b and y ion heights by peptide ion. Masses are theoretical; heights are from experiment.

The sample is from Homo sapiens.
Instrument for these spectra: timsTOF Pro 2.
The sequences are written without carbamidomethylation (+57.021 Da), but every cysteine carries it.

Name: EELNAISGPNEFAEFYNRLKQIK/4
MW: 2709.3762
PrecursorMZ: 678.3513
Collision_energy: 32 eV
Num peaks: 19
531.82 46 y8 2+
557.26 69 b5
605.36 40 y9 2+
669.88 49 y10 2+
670.34 100 b6
705.40 57 y11 2+
757.37 49 b7
778.93 100 y12 2+
785.54 42 y6
843.45 39 y13 2+
899.58 33 y7
900.48 47 y14 2+
911.45 36 b9
949.00 51 y15 2+
977.51 65 y16 2+
1021.03 46 y17 2+
1062.64 51 y8
1077.57 52 y18 2+
1154.53 40 b11

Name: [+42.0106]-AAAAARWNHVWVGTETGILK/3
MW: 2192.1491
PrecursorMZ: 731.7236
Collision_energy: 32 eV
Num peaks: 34
260.20 24 y2
398.20 27 b5
430.30 29 y4
496.25 75 b9 2+
531.35 22 y5
545.78 100 b10 2+
552.31 32 y10 2+
554.30 27 b6
601.84 3 y11 2+
638.82 30 b11 2+
660.39 18 y6
670.37 31 y12 2+
688.35 77 b12 2+
716.87 21 b13 2+
727.39 13 y13 2+
740.38 25 b7
761.44 19 y7
767.39 31 b14 2+
818.46 47 y8
854.43 39 b8
882.43 19 b16 2+
898.48 6 y15 2+
910.95 13 b17 2+
917.53 36 y9
934.00 20 y16 2+
967.49 47 b18 2+
969.52 31 y17 2+
991.49 21 b9
1024.03 19 b19 2+
1040.56 21 y19 2+
1090.55 13 b10
1103.61 72 y10
1202.68 10 y11
1339.74 11 y12

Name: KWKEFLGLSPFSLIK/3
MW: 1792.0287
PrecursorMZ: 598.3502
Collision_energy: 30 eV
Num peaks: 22
352.72 61 y6 2+
360.20 52 b5 2+
396.24 84 y7 2+
445.25 42 b7 2+
452.78 63 y8 2+
501.79 16 b8 2+
545.31 87 b9 2+
572.32 52 b4
607.38 42 y5
611.37 50 y11 2+
704.43 57 y6
719.39 59 b5
739.93 56 y13 2+
767.43 59 b13 2+
791.47 100 y7
832.47 43 b6
889.49 35 b7
904.55 66 y8
961.57 46 y9
1002.58 52 b8
1074.66 30 y10
1089.61 46 b9

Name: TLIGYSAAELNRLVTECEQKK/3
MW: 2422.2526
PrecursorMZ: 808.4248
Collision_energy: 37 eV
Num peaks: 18
215.14 69 b2
328.22 61 b3
385.24 56 b4
411.19 47 y6 2+
548.31 37 b5
635.34 41 b6
645.35 46 b12 2+
692.34 72 y5
706.38 43 b7
751.42 65 b14 2+
759.41 41 y12 2+
859.45 56 y14 2+
906.46 38 b9
938.48 43 y16 2+
946.48 69 b17 2+
1020.01 18 y17 2+
1048.53 39 y18 2+
1105.07 100 y19 2+

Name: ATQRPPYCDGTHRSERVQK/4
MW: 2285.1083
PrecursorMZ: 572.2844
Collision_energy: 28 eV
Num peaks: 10
487.73 35 b8 2+
520.29 94 y8 2+
545.24 91 b9 2+
554.30 33 b5
599.33 64 y10 2+
736.85 100 y12 2+
746.42 41 y6
818.39 48 y13 2+
866.91 62 y14 2+
915.44 77 y15 2+

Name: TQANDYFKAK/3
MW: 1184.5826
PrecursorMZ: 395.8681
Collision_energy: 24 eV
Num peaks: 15
218.15 39 y2
301.15 31 b3
328.69 54 y5 2+
346.24 85 y3
386.21 56 y6 2+
415.19 71 b4
443.23 25 y7 2+
478.75 39 y8 2+
493.31 100 y4
530.22 53 b5
656.38 93 y5
693.28 26 b6
771.40 35 y6
885.45 31 y7
956.48 23 y8

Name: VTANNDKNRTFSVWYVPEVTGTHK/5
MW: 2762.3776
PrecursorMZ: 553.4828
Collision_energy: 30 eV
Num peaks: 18
272.15 45 y5 2+
434.73 46 y8 2+
442.24 26 y4
500.25 29 b5
543.29 28 y5
631.32 27 b11 2+
642.36 24 y6
674.83 54 b12 2+
708.37 33 y12 2+
724.37 43 b13 2+
771.40 36 y7
817.41 31 b14 2+
868.45 100 y8
898.94 41 b15 2+
948.47 44 b16 2+
967.52 13 y9
1061.52 16 b18 2+
1130.58 13 y10

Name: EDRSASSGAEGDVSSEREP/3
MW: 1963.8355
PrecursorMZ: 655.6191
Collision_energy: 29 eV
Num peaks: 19
352.66 67 y6 2+
401.21 29 y3
431.19 100 b9 2+
495.71 79 b10 2+
530.26 16 y4
552.74 46 y10 2+
581.73 51 b12 2+
617.29 63 y5
631.27 64 b13 2+
674.78 48 b14 2+
704.32 84 y6
733.31 27 b7
803.39 14 y7
861.37 55 b9
925.39 55 b18 2+
975.44 26 y9
990.41 47 b10
1047.43 35 b11
1162.46 30 b12

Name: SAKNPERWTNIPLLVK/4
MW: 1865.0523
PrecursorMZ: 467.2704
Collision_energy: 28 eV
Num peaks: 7
359.27 71 y3
472.35 68 y4
569.40 48 y5
592.79 89 b10 2+
649.34 100 b11 2+
969.49 43 b8
1070.54 46 b9

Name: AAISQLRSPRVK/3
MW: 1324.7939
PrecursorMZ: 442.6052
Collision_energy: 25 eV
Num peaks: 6
492.31 38 y8 2+
499.34 19 y4
535.83 100 y9 2+
586.37 14 y5
592.37 98 y10 2+
627.89 75 y11 2+

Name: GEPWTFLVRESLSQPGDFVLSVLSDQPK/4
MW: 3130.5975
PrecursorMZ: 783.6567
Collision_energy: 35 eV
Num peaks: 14
244.17 66 y2
493.78 100 y9 2+
543.79 51 b9 2+
571.25 47 b5
574.28 20 y5
687.37 48 y6
751.40 27 y14 2+
831.40 44 b7
858.94 39 y16 2+
873.47 47 y8
986.55 61 y9
1024.00 40 b18 2+
1085.62 36 y10
1630.82 5 b14

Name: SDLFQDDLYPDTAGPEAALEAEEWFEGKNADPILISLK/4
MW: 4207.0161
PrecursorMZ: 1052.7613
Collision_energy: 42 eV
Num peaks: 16
449.78 100 y8 2+
463.22 64 b4
591.28 74 b5
634.88 53 y12 2+
772.94 84 y14 2+
783.53 81 y7
934.42 10 b8
1083.64 34 y10
1095.06 18 y19 2+
1097.48 58 b9
1151.60 64 y20 2+
1187.12 91 y21 2+
1222.64 74 y22 2+
1335.69 79 y24 2+
1364.20 59 y25 2+
1556.28 97 y29 2+

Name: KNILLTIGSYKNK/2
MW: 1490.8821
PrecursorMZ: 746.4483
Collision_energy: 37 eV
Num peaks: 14
243.15 100 b2
261.16 99 y2
389.25 34 y3
469.31 43 b4
582.40 30 b5
696.37 30 y6
796.53 36 b7
809.45 38 y7
910.50 70 y8
940.58 32 b9
1023.58 66 y9
1136.67 34 y10
1249.75 71 y11
1363.79 11 y12